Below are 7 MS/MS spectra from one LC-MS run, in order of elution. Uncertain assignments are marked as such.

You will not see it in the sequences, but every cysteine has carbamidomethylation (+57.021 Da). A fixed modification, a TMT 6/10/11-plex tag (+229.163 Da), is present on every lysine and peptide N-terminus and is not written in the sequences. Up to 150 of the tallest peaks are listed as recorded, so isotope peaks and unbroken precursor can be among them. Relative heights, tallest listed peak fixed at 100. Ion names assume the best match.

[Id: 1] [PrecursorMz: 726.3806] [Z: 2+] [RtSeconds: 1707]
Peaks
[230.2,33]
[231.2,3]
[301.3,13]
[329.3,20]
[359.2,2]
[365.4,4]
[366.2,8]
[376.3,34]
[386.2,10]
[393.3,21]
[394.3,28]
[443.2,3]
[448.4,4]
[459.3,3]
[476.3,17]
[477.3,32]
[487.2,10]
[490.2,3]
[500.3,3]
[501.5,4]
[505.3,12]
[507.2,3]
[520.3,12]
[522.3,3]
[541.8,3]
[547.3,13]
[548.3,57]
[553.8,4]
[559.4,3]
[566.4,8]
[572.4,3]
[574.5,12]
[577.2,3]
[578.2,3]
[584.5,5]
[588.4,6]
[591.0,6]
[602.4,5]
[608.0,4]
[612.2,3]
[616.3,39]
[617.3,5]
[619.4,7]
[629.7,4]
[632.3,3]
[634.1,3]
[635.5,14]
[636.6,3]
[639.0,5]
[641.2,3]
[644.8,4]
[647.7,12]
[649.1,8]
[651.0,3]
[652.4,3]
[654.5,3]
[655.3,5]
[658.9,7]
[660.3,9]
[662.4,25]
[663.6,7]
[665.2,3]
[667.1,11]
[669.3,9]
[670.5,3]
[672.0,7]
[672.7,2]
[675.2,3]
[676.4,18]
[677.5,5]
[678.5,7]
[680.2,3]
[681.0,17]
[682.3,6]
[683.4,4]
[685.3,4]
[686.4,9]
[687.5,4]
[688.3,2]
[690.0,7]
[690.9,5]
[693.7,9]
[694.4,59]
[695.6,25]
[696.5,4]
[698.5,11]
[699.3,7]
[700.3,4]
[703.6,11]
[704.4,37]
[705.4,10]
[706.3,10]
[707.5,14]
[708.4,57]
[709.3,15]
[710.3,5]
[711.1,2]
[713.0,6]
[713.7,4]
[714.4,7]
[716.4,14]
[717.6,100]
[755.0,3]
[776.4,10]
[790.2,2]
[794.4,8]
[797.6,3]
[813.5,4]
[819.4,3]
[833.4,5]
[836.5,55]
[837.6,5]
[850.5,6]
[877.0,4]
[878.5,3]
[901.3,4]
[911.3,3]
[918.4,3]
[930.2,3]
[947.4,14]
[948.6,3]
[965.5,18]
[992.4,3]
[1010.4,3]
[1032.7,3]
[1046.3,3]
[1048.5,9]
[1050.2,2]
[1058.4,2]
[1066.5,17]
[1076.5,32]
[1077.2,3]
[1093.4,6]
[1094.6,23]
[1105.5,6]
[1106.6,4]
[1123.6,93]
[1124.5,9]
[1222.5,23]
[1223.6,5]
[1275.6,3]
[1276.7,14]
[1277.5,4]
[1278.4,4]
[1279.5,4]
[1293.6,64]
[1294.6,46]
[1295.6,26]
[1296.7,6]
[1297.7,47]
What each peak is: 301.3 a1, 329.3 b1, 376.3 y1, 386.2 b2, 459.3 a3, 505.3 y2, 602.4 y3-NH3, 616.3 b4, 617.3 b4 isotope, 619.4 y3, 676.4 y4, 677.5 y4 isotope, 717.6 p-H2O++, 776.4 b5, 833.4 b6, 836.5 y5, 837.6 y5 isotope, 947.4 b7, 965.5 y6, 1048.5 y7-H2O or a8, 1066.5 y7, 1076.5 b8, 1105.5 y8-H2O, 1123.6 y8, 1124.5 y8 isotope
Assignment: VGTECGNQ[Deamidated]K (99%)
PTMs: deamidation on Q8
Elemental formula: C54[13C]8H104N14[15N]2O21S
Species: Homo sapiens
Residues the ladder does not order: none

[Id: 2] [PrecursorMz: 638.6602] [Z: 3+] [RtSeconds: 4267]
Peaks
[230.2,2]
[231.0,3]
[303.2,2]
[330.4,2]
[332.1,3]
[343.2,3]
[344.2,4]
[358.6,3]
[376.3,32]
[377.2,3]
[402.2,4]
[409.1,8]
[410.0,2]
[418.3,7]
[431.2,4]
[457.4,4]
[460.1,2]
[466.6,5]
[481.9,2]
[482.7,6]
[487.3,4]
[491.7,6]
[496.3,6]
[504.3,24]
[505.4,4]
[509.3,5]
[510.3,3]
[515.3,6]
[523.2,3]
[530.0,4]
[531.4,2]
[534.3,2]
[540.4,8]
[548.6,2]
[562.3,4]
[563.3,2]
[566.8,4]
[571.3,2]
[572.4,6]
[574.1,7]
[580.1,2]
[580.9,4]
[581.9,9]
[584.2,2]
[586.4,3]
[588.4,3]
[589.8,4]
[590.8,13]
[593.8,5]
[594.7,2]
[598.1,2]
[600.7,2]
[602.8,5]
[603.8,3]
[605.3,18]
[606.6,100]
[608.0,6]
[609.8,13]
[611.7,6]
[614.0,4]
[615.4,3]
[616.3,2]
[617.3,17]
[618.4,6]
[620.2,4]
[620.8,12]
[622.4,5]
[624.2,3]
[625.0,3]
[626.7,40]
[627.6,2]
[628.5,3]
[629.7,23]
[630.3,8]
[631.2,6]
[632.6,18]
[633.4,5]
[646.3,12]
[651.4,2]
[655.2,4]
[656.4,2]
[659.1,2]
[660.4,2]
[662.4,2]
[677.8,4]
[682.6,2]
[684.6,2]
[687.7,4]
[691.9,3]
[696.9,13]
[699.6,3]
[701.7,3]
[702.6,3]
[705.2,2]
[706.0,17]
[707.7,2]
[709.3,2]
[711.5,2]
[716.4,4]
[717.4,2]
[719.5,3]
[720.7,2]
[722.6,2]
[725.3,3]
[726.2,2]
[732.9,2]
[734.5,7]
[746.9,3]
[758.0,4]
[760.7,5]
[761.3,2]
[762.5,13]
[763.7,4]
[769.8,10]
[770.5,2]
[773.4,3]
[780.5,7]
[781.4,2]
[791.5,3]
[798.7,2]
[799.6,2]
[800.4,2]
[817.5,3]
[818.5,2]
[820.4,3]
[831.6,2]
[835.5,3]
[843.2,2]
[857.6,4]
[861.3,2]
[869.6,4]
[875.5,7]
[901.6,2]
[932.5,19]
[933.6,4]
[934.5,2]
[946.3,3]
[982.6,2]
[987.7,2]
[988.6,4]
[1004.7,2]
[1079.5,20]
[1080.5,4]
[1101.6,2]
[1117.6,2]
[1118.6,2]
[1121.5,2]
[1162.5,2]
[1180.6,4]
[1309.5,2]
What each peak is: none
Assignment: no peptide assigned

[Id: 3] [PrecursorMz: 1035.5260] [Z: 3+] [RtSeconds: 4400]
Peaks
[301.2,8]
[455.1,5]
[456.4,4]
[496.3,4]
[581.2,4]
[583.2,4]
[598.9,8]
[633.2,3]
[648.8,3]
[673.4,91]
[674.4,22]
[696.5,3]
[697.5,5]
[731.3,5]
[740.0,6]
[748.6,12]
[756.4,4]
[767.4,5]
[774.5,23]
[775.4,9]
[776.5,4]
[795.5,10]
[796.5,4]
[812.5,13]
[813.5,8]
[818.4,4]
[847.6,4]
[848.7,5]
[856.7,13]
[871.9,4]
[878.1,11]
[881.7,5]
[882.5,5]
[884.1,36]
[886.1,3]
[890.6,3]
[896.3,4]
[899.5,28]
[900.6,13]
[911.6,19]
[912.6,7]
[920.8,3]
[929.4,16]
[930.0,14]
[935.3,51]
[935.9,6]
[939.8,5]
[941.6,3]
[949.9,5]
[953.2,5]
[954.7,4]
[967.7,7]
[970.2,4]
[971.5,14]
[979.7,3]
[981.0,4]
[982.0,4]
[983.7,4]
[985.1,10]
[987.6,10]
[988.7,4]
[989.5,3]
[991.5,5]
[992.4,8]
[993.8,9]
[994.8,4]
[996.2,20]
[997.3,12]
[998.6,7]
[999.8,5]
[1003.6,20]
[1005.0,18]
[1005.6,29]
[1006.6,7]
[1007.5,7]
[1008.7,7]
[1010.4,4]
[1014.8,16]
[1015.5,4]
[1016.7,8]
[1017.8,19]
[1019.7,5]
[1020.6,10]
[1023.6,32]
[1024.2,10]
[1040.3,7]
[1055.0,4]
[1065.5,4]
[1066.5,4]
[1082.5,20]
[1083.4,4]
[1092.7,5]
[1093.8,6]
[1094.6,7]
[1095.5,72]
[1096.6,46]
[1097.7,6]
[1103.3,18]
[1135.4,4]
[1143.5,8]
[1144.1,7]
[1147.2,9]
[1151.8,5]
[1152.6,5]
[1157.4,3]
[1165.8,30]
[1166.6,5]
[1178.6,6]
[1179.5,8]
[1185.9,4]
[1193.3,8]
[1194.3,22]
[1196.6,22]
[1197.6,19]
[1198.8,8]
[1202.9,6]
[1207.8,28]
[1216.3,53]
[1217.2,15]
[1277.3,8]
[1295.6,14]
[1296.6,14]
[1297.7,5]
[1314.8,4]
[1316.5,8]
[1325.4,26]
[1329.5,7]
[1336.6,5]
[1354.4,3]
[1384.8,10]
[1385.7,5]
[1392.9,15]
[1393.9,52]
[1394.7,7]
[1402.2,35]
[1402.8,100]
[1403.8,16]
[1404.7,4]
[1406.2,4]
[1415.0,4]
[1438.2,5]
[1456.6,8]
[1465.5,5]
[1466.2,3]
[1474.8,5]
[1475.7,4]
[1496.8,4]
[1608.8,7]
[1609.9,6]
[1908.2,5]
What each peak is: 301.2 b1, 673.4 y6, 674.4 y6 isotope, 748.6 y14++, 756.4 y7-H2O, 774.5 y7, 775.4 y7 isotope, 812.5 b6, 813.5 b6 isotope, 856.7 y16++, 884.1 y25+++, 899.5 b7, 900.6 b7 isotope, 911.6 y8, 912.6 y8 isotope, 935.3 y27+++, 1005.0 y19++, 1007.5 y9-H2O, 1065.5 y10-NH3, 1082.5 y10, 1083.4 y10 isotope, 1095.5 b9, 1096.6 b9 isotope, 1103.3 y21++, 1165.8 b21++, 1178.6 y11-H2O, 1196.6 y11, 1197.6 y11 isotope, 1216.3 b22++, 1295.6 y12, 1296.6 y12 isotope, 1325.4 y25++, 1392.9 b12, 1402.2 y27++, 1456.6 b27-H2O++ or b27-NH3++, 1608.8 b14, 1609.9 b14 isotope
Assignment: APGPPYSPVPAESESLVNGNHTPQTATR with an M+1 precursor (95%)
PTMs: only the fixed ones
Elemental formula: C132[13C]4H212N37[15N]O45
Species: Homo sapiens
Residues the ladder does not order: P2-G3, P4-Y6, P8-V9, P10-E12, S13-E14, S15-L16, G19-N20, P23-R28

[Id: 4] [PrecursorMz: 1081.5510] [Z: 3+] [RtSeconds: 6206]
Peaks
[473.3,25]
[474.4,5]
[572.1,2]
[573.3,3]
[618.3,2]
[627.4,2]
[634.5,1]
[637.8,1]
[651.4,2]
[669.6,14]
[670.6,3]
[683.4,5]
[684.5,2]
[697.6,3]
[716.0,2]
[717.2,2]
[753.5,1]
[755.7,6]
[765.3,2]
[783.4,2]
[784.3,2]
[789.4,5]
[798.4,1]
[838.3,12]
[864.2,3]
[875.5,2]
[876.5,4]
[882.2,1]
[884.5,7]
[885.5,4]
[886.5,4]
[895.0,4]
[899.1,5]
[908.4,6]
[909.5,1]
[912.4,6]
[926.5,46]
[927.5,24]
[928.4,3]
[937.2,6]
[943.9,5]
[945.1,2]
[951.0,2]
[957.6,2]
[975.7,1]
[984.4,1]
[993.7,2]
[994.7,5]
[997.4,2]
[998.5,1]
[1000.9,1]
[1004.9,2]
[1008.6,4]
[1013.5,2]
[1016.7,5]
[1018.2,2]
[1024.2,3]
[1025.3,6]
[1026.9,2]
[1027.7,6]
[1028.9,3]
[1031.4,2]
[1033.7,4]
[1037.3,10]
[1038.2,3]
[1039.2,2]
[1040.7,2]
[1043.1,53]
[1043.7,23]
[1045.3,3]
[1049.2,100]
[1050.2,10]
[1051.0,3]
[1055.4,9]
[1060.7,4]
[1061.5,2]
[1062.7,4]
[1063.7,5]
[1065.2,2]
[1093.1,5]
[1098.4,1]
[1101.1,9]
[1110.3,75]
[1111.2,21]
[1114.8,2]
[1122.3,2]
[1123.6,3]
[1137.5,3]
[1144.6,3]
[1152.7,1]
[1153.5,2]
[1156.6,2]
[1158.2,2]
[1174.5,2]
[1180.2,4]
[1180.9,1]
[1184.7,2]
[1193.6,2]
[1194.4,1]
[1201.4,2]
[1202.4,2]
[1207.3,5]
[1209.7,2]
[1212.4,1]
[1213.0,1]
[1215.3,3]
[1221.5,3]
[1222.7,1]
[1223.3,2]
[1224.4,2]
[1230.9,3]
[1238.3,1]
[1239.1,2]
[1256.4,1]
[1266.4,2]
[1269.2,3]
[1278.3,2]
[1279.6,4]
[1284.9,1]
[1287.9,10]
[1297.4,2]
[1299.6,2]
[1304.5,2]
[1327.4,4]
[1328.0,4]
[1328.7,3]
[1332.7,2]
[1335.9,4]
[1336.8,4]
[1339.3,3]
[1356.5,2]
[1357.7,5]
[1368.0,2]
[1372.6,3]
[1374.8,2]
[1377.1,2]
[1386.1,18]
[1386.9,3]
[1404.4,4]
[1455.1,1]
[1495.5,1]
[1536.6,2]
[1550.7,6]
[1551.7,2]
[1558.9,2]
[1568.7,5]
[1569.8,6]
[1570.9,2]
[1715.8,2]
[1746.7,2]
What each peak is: 473.3 y2 or b3, 669.6 y4, 670.6 y4 isotope, 683.4 b5, 684.5 b5 isotope, 783.4 y5, 838.3 b14++, 884.5 y6, 885.5 y6 isotope, 895.0 b16-H3PO4++, 926.5 b8-H3PO4, 927.5 b8-H3PO4 isotope, 1008.6 b17++, 1049.2 p-H3PO4+++, 1101.1 y18-H2O++, 1110.3 y18++, 1123.6 b19++, 1193.6 y19++, 1287.9 b22++, 1372.6 b12-H2O, 1568.7 y12, 1569.8 y12 isotope
Assignment: GSVPLSSS[Phospho]PPATHFPDETEITNPVPK (85%); or GSVPLS[Phospho]SSPPATHFPDETEITNPVPK (5%)
The site of the modification is ambiguous.
PTMs: phosphorylation on S8
Elemental formula: C136[13C]8H227N32[15N]2O48P
Species: Homo sapiens
Residues the ladder does not order: G1-L5, P9-F14, P15-E17, T18-E19, P23-K26

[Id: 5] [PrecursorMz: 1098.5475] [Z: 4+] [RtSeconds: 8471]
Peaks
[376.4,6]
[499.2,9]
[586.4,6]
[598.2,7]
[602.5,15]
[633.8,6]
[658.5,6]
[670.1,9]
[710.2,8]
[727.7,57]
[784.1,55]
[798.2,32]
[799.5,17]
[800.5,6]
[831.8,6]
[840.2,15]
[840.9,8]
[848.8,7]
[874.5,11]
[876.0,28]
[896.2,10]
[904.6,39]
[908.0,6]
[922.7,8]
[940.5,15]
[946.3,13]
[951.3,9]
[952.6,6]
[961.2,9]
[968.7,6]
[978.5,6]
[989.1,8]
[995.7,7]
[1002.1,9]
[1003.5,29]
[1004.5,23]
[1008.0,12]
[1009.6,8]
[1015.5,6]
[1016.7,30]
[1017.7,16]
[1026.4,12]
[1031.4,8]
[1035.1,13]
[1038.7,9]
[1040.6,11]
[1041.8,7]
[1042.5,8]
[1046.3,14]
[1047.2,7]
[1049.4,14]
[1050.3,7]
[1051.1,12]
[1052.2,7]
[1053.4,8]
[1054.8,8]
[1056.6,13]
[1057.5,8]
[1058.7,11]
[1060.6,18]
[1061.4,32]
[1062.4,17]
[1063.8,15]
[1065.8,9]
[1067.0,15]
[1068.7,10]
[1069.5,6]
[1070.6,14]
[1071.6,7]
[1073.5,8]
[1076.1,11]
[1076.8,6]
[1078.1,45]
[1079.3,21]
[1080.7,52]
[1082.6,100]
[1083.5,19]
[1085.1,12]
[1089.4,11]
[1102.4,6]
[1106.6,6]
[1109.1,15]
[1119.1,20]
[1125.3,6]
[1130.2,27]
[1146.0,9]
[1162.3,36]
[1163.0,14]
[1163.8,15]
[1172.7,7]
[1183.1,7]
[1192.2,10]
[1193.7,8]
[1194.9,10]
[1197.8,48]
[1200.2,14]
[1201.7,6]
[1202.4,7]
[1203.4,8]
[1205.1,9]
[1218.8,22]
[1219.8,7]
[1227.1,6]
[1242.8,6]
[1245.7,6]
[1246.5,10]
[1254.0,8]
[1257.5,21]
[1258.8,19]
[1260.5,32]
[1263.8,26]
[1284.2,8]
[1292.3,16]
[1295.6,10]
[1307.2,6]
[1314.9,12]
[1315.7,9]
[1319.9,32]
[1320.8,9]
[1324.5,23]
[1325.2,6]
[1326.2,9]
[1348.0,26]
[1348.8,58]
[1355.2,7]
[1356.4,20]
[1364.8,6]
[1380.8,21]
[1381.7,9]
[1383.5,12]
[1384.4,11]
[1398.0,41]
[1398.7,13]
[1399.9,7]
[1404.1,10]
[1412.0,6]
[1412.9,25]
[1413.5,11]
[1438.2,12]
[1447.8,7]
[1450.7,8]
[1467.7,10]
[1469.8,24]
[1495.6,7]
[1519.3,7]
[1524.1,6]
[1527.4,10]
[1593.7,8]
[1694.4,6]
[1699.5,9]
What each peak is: 602.5 b4, 670.1 b11++, 727.7 b12++, 784.1 b13++, 874.5 b7, 904.6 b15++ or y24+++, 1003.5 b8, 1004.5 b8 isotope, 1061.4 y19++, 1078.1 b18++, 1082.6 b9-H2O, 1083.5 b9-H2O isotope, 1162.3 y21++, 1163.8 y10, 1192.2 b20++, 1201.7 b10, 1218.8 y22++, 1263.8 y34+++, 1292.3 y23++, 1319.9 y11, 1356.4 y24++, 1412.9 y25++, 1694.4 y30++
Assignment: VSADGSQEPTHDILQM[Oxidation]LSDLQESVASSRPQEVSAYLTR with an M+1 precursor (98%)
PTMs: oxidation on M16
Elemental formula: C182[13C]4H302N51[15N]O68S
Species: Homo sapiens
Residues the ladder does not order: V1-D4, G5-Q7, P9-T10, Q21-S27, P29-R38

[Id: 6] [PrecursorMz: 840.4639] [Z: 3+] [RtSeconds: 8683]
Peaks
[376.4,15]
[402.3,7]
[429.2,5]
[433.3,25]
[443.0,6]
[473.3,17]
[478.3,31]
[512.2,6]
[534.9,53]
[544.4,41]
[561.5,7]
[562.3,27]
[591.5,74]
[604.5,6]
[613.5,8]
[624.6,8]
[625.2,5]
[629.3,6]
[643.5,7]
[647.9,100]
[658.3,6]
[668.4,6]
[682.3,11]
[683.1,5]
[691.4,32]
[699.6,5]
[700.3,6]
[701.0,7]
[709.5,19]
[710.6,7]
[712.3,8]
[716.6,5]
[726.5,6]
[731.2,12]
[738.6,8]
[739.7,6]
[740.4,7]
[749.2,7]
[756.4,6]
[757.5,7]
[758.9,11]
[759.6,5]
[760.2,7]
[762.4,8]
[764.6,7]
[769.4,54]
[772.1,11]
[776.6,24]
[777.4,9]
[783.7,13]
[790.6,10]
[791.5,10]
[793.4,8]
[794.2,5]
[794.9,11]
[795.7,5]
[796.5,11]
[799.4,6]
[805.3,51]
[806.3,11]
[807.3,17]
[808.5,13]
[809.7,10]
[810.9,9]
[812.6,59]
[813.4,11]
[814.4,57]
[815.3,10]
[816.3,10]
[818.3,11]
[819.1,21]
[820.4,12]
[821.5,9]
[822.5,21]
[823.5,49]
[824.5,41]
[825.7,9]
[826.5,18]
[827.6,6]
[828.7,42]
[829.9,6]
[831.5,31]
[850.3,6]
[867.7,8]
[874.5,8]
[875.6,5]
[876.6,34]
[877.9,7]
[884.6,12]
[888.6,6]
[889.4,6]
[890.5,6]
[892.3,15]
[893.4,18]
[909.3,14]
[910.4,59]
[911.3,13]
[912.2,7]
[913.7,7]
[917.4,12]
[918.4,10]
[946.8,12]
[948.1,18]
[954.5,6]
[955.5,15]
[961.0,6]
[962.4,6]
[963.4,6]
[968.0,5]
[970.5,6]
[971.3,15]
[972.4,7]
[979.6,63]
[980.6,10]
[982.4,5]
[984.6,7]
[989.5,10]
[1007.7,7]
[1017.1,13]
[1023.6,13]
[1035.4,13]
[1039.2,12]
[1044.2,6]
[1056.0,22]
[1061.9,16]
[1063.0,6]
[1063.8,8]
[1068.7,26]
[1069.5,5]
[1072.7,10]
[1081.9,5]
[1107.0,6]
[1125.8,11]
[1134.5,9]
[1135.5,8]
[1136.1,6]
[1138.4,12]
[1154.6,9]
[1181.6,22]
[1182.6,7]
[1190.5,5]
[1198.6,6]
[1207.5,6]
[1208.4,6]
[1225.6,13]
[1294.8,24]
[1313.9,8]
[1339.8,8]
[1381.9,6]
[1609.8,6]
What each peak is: 376.4 y1, 433.3 y2, 478.3 b7++, 534.9 b8++, 562.3 y3, 591.5 b9++, 613.5 y9++, 647.9 b10++, 691.4 b11++, 709.5 y4, 710.6 y4 isotope, 726.5 y11++, 756.4 b5, 796.5 b13-H2O++, 805.3 b13++, 818.3 y13++, 823.5 y5, 884.6 b6, 893.4 y6-NH3, 910.4 y6, 911.3 y6 isotope, 955.5 b7, 979.6 b16++, 1023.6 y7, 1044.2 b17++, 1068.7 b8, 1069.5 b8 isotope, 1072.7 b18++, 1181.6 b9, 1182.6 b9 isotope, 1225.6 y9, 1294.8 b10, 1381.9 b11
Assignment: LQN[Deamidated]GLQALLISDLSNM[Oxidation]EGK (85%); or LQNGLQ[Deamidated]ALLISDLSNM[Oxidation]EGK (5%); or LQ[Deamidated]NGLQALLISDLSNM[Oxidation]EGK (5%)
The site of the modification is ambiguous.
PTMs: deamidation on N3 and oxidation on M16
Elemental formula: C103[13C]8H189N25[15N]2O36S
Species: Homo sapiens
Residues the ladder does not order: L1-L5

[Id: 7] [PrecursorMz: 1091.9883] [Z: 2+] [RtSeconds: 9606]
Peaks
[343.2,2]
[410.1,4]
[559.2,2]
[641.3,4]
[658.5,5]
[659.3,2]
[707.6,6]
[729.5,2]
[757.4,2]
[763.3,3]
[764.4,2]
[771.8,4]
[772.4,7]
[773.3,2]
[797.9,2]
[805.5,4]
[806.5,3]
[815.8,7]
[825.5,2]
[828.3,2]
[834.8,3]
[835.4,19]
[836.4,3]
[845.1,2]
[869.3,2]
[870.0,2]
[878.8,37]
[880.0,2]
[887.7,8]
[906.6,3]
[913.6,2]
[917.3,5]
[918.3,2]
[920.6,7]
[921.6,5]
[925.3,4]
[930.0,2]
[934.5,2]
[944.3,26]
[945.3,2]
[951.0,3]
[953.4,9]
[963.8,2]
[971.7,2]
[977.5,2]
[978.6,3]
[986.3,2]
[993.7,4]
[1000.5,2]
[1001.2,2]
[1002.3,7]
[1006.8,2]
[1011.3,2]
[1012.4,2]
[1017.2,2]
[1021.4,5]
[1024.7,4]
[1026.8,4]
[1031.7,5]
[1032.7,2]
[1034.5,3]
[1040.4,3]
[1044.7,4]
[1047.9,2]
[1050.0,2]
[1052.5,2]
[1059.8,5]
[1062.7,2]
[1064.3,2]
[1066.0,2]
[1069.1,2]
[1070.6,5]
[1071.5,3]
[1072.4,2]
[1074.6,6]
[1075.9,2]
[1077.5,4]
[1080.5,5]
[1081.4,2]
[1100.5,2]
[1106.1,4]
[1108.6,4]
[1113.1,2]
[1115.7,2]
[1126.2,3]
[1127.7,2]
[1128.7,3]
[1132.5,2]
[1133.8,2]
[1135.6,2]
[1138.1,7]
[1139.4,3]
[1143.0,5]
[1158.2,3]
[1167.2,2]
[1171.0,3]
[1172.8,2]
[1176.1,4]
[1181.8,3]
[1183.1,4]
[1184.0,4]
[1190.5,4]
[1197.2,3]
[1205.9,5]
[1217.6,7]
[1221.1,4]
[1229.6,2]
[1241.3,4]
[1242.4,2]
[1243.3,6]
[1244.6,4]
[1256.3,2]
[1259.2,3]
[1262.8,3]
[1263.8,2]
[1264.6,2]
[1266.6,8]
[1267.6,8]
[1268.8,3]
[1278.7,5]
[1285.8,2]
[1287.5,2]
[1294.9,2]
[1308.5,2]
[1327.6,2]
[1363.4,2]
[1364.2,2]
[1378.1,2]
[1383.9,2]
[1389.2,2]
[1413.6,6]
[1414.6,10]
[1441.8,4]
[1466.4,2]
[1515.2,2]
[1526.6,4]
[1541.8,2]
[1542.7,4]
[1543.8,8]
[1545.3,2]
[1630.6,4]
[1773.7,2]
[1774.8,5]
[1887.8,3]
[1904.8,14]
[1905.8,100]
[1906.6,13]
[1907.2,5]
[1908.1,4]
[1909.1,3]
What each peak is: 343.2 b1, 410.1 y3, 641.3 y6, 658.5 b4, 659.3 b4 isotope, 805.5 b5, 806.5 b5 isotope, 917.3 y8, 918.3 y8 isotope, 920.6 b6, 921.6 b6 isotope, 1080.5 b7, 1081.4 b7 isotope, 1266.6 b8, 1267.6 b8 isotope, 1413.6 b9, 1542.7 b10, 1904.8 b14
Assignment: ISEVFDCWFESGSMPY (90%)
PTMs: only the fixed ones
Elemental formula: C97[13C]4H140N19[15N]O30S2
Species: Homo sapiens
Residues the ladder does not order: S2-V4, S11-S13, P15-Y16

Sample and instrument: Organism of origin: Homo sapiens. Conditions of this sample: fraction: 18. The proteins underwent trypsin digestion. Mass spectrometer Orbitrap Fusion Lumos, fragmentation CID. Fragment tolerance: 0.5 m/z.